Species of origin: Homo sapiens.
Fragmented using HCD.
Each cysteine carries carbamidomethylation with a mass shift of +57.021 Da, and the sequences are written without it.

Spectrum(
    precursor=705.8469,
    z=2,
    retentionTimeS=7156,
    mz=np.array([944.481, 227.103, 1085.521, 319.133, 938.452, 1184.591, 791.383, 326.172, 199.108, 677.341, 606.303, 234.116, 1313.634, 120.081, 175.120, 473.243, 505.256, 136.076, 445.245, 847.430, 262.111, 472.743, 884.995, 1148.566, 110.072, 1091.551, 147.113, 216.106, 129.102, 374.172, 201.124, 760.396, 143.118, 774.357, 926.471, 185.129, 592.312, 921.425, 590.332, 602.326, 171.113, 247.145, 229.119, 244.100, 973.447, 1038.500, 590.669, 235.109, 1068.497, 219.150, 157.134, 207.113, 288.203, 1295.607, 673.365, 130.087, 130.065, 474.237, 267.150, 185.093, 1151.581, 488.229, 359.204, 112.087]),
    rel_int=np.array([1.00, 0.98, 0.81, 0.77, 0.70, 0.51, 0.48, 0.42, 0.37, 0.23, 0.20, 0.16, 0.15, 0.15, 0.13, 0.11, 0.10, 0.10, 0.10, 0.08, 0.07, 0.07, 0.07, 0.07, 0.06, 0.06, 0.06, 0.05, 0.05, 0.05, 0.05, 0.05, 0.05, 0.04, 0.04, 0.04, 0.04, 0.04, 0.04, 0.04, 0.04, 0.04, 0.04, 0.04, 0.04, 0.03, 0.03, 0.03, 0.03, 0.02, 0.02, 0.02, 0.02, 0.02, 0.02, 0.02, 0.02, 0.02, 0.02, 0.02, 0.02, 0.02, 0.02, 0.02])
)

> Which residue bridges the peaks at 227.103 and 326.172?
The difference is 99.069, which corresponds to valine (V), residue mass 99.068.

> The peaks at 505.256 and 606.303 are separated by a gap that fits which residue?
The peaks are 101.047 apart, matching threonine (T) with residue mass 101.048.

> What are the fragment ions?
227.103 [b2]; 1085.521 [y9]; 938.452 [y8]; 1184.591 [y10]; 791.383 [y7]; 326.172 [b3]; 199.108 [a2]; 677.341 [y6]; 606.303 [y5]; 1313.634 [y11]; 120.081 [immonium F]; 175.120 [y1]; 473.243 [b4]; 505.256 [y4]; 445.245 [a4]; 201.124 [internal EV-CO]; 774.357 [y7-NH3]; 921.425 [y8-NH3]; 247.145 [internal VF]; 229.119 [internal EV]; 1068.497 [y9-NH3]; 219.150 [internal VF-CO]; 288.203 [y2]; 488.229 [y4-NH3]; 112.087 [immonium R-NH3]

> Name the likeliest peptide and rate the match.
- PEVFFNATGCLR (99%)

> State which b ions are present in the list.
b2, b3 and b4.

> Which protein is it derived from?
Plakophilin-1 (PKP1, Q13835), residues 400 to 411.